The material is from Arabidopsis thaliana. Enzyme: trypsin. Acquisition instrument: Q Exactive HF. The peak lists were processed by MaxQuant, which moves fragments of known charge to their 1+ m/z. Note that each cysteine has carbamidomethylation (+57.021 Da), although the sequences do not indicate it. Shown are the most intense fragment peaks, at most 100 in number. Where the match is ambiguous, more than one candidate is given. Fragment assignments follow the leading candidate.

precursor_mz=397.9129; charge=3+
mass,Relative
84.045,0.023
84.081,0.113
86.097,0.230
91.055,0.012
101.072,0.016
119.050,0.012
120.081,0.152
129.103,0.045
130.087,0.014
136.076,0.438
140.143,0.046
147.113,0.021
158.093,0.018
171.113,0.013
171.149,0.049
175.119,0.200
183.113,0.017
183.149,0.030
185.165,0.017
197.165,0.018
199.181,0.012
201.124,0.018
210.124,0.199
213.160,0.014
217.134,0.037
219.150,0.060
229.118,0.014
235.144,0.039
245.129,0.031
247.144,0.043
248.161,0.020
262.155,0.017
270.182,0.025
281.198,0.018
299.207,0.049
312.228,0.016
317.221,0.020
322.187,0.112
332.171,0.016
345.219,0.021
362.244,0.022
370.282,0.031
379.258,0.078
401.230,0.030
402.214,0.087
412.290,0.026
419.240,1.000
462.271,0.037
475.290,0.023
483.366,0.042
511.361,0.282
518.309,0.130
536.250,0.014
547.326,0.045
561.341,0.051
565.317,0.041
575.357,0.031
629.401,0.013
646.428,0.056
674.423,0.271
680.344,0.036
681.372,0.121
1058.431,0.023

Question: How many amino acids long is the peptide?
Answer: 10 residues in total.

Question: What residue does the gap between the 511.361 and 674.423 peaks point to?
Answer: Delta = 163.062; match: tyrosine (Y) (residue mass 163.063).

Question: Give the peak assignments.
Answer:
- y1, 175.12
- y2, 322.19
- y3, 419.24
- y3++, 210.12
- y4, 518.31
- y5, 681.37
- b3, 299.21
- b5, 511.36
- b6, 674.42
- y1-NH3, 158.09
- y3-H2O, 401.23
- y3-NH3, 402.21
- b2-NH3, 183.11
- b3-H2O, 281.20
- a5, 483.37
- a6, 646.43
- AV internal, 171.11
- VI-CO internal, 185.17
- VI internal, 213.16
- PF-CO internal, 217.13
- PF internal, 245.13
- AVV internal, 270.18
- VVI internal, 312.23
- VVIY internal, 475.29
- Imm-K-NH3, 84.08
- Imm-L/I, 86.10
- Imm-F, 120.08
- Imm-Y, 136.08

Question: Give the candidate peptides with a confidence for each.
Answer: KAVVIYVPFR, near certain

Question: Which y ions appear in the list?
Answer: y1, y2, y3, y4 and y5.

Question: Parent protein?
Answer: Small ribosomal subunit protein eS7y (RPS7B, Q9M885), residues 59 to 68; the same sequence is also encoded elsewhere (other genes: 1).